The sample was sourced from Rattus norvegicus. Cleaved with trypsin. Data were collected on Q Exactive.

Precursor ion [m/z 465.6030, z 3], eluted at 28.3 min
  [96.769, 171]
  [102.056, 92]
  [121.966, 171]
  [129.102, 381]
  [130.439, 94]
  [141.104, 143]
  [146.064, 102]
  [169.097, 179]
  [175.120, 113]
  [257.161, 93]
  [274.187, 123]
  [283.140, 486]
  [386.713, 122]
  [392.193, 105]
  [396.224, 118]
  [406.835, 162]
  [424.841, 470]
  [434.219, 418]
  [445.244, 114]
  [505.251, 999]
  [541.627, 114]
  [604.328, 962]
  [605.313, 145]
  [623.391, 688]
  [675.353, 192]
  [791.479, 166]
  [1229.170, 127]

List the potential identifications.
#1 KVLPAGGPAVAC[Carbamidomethyl]VR - 0.99

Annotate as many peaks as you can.
505.251 is y4, 604.328 is y5, 623.391 is b7, 283.140 is int(PAGG), 434.219 is y3, 675.353 is y6, 169.097 is int(PA), 791.479 is b9, 141.104 is int(PA-CO), 274.187 is y2, 386.713 is y7^2, 175.120 is y1, 257.161 is y2-NH3

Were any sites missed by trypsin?
The number of missed sites is 1: after K1.